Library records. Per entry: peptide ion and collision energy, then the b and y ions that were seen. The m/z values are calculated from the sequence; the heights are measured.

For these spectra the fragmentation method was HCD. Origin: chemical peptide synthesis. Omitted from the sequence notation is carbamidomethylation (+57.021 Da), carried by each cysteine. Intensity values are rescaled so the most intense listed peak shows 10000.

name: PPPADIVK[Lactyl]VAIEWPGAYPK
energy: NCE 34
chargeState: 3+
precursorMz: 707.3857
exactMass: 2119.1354
147.113, 1147 = y_1
195.113, 373 = b_2
244.166, 4243 = y_2
316.674, 780 = y_6++
363.203, 1065 = b_4
407.229, 2186 = y_3
445.753, 5884 = b_8++
478.230, 3733 = b_5
478.266, 427 = y_4
495.287, 1440 = b_9++
530.805, 789 = b_10++
535.287, 889 = y_5
591.314, 2365 = b_6
632.340, 10000 = y_6
690.382, 5327 = b_7
793.435, 340 = b_14++
818.420, 4155 = y_7
890.498, 6099 = b_8
947.462, 3101 = y_8
989.567, 2313 = b_9
1060.604, 2622 = b_10
1131.583, 2216 = y_10
1173.688, 518 = b_11
1230.652, 930 = y_11
1302.730, 867 = b_12
1430.768, 160 = y_12

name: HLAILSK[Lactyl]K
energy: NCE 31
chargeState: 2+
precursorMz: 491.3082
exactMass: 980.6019
147.113, 10000 = y_1
251.150, 8579 = b_2
274.176, 389 = y_4++
322.187, 2773 = b_3
330.718, 88 = y_5++
347.229, 1432 = y_2
418.255, 186 = b_7++
422.779, 53 = y_7++
434.261, 3047 = y_3
435.271, 3796 = b_4
547.345, 1567 = y_4
548.355, 1471 = b_5
635.388, 465 = b_6
660.429, 1183 = y_5
731.466, 5547 = y_6
835.504, 47 = b_7
844.550, 2334 = y_7

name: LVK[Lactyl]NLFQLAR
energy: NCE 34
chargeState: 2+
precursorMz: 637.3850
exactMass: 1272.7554
175.119, 10000 = y_1
213.160, 4832 = b_2
246.156, 907 = y_2
487.299, 889 = y_4
634.367, 2026 = y_5
747.451, 1245 = y_6
861.494, 2993 = y_7
1061.610, 4412 = y_8

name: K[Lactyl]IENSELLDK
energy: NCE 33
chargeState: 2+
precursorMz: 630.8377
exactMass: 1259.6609
147.113, 3015 = y_1
262.140, 2686 = y_2
314.207, 3496 = b_2
375.224, 2423 = y_3
387.187, 917 = b_6++
443.250, 859 = b_3
488.308, 1880 = y_4
557.293, 448 = b_4
617.350, 482 = y_5
704.383, 1063 = y_6
818.425, 2087 = y_7
947.468, 10000 = y_8
1060.552, 1949 = y_9

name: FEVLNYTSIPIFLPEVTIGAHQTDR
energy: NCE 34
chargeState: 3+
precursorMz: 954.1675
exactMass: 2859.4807
175.119, 2344 = y_1
277.118, 8516 = b_2
376.187, 3193 = b_3
391.194, 562 = y_3
449.230, 428 = y_8++
489.271, 390 = b_4
519.252, 784 = y_4
656.311, 1161 = y_5
662.336, 1273 = y_12++
718.878, 442 = y_13++
727.348, 609 = y_6
766.377, 533 = b_6
784.370, 2546 = y_7
897.454, 1512 = y_8
897.481, 1512 = y_16++
954.457, 413 = b_8
998.501, 2278 = y_9
1097.570, 1191 = y_10
1226.612, 669 = y_11
1323.665, 10000 = y_12
1436.749, 1559 = y_13
1583.818, 1075 = y_14
1793.954, 1040 = y_16

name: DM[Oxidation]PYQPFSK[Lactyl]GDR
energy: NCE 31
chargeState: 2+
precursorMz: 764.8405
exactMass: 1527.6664
175.119, 1074 = y_1
263.070, 2668 = b_2
290.146, 57 = y_2
347.167, 611 = y_3
360.122, 282 = b_3
439.722, 426 = y_7++
503.751, 137 = y_8++
523.186, 623 = b_4
547.283, 274 = y_4
633.809, 1188 = y_10++
634.315, 1305 = y_5
651.244, 198 = b_5
781.384, 431 = y_6
878.437, 10000 = y_7
895.365, 21 = b_7
1006.495, 2225 = y_8
1169.559, 520 = y_9
1266.611, 3723 = y_10

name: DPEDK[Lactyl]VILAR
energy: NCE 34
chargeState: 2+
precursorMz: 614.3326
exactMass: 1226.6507
175.119, 3826 = y_1
213.087, 3315 = b_2
246.156, 2822 = y_2
342.130, 3066 = b_3
359.240, 4521 = y_3
386.258, 119 = y_6++
457.157, 1703 = b_4
472.324, 7505 = y_4
556.819, 3159 = y_9++
571.393, 7622 = y_5
657.273, 2021 = b_5
756.341, 1224 = b_6
771.509, 5405 = y_6
869.425, 382 = b_7
886.536, 10000 = y_7
1015.578, 5889 = y_8
1112.631, 187 = y_9

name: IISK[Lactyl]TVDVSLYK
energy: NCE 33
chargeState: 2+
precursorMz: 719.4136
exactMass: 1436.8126
147.113, 1844 = y_1
227.175, 98 = b_2
310.176, 182 = y_2
314.207, 6147 = b_3
514.324, 2935 = b_4
562.814, 433 = y_9++
646.361, 204 = b_11++
662.872, 1678 = y_11++
924.504, 8271 = y_8
1124.620, 10000 = y_9
1324.736, 608 = y_11

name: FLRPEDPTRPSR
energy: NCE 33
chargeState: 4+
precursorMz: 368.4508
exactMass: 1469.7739
175.119, 989 = y_1
180.106, 250 = y_3++
209.134, 31 = b_3++
238.473, 72 = y_6+++
258.156, 167 = y_4++
261.160, 30 = b_2
262.151, 435 = y_2
308.680, 434 = y_5++
352.181, 121 = y_9+++
357.206, 10000 = y_6++
359.204, 1554 = y_3
404.214, 274 = y_10+++
414.720, 294 = y_7++
417.261, 131 = b_3
441.909, 631 = y_11+++
479.241, 178 = y_8++
514.314, 24 = b_4
515.305, 35 = y_4
527.767, 1002 = y_9++
616.353, 72 = y_5
643.356, 59 = b_5
713.405, 81 = y_6
758.383, 71 = b_6